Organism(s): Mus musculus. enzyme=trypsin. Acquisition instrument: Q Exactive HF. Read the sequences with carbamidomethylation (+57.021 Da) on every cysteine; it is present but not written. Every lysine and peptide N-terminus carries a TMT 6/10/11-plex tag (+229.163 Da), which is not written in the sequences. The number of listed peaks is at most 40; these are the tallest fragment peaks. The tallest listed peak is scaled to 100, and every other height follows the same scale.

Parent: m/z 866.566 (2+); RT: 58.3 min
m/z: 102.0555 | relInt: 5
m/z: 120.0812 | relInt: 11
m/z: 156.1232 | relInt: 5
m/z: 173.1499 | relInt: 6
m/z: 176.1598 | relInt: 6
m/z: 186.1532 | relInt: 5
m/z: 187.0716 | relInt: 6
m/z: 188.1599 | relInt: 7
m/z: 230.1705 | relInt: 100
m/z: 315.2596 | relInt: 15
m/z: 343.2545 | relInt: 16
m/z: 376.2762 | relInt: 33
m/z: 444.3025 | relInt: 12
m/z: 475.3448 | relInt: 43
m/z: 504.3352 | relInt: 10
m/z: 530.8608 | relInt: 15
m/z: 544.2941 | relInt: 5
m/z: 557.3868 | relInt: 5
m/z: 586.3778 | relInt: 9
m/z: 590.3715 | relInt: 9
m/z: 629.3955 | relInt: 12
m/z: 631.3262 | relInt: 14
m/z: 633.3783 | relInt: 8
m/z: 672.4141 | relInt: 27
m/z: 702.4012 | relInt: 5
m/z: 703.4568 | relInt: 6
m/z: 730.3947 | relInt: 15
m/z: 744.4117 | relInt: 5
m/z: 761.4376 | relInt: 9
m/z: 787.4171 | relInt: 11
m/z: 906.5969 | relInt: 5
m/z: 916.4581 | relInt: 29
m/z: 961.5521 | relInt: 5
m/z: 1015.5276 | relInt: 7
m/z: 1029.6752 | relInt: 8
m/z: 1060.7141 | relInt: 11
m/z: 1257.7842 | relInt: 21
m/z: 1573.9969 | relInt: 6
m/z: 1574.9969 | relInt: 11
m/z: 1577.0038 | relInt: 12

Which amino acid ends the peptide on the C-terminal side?
The residue is lysine (K).

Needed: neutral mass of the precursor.
The calculation (m/z − 1.00728) × 2 returns 1731.117 Da.

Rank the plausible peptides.
LTLDKLDVK (99%)

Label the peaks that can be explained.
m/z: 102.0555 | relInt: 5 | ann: unknown
m/z: 120.0812 | relInt: 11 | ann: unknown
m/z: 156.1232 | relInt: 5 | ann: unknown
m/z: 173.1499 | relInt: 6 | ann: unknown
m/z: 176.1598 | relInt: 6 | ann: unknown
m/z: 186.1532 | relInt: 5 | ann: unknown
m/z: 187.0716 | relInt: 6 | ann: unknown
m/z: 188.1599 | relInt: 7 | ann: unknown
m/z: 230.1705 | relInt: 100 | ann: whole tag
m/z: 315.2596 | relInt: 15 | ann: a(1)
m/z: 343.2545 | relInt: 16 | ann: b(1)
m/z: 376.2762 | relInt: 33 | ann: y(1)
m/z: 444.3025 | relInt: 12 | ann: b(2)
m/z: 475.3448 | relInt: 43 | ann: y(2)
m/z: 504.3352 | relInt: 10 | ann: unknown
m/z: 530.8608 | relInt: 15 | ann: y(5)^2
m/z: 544.2941 | relInt: 5 | ann: unknown
m/z: 557.3868 | relInt: 5 | ann: b(3)
m/z: 586.3778 | relInt: 9 | ann: int LDK
m/z: 590.3715 | relInt: 9 | ann: y(3)
m/z: 629.3955 | relInt: 12 | ann: b(7)^2
m/z: 631.3262 | relInt: 14 | ann: unknown
m/z: 633.3783 | relInt: 8 | ann: unknown
m/z: 672.4141 | relInt: 27 | ann: b(4)
m/z: 702.4012 | relInt: 5 | ann: unknown
m/z: 703.4568 | relInt: 6 | ann: y(4)
m/z: 730.3947 | relInt: 15 | ann: unknown
m/z: 744.4117 | relInt: 5 | ann: unknown
m/z: 761.4376 | relInt: 9 | ann: unknown
m/z: 787.4171 | relInt: 11 | ann: unknown
m/z: 906.5969 | relInt: 5 | ann: unknown
m/z: 916.4581 | relInt: 29 | ann: unknown
m/z: 961.5521 | relInt: 5 | ann: unknown
m/z: 1015.5276 | relInt: 7 | ann: unknown
m/z: 1029.6752 | relInt: 8 | ann: b(5)
m/z: 1060.7141 | relInt: 11 | ann: y(5)
m/z: 1257.7842 | relInt: 21 | ann: b(7)
m/z: 1573.9969 | relInt: 6 | ann: unknown
m/z: 1574.9969 | relInt: 11 | ann: unknown
m/z: 1577.0038 | relInt: 12 | ann: unknown
Another precursor seems to contribute: AENSVGEVSSSTFLTVQEQK (3+, m/z 866.80): 504.3352 y(2) | 544.2941 b(3) | 631.3262 b(4) | 633.3783 y(3) | 730.3947 b(5) | 761.4376 y(4) | 787.4171 b(6) | 916.4581 b(7) | 961.5521 y(6) | 1015.5276 b(8)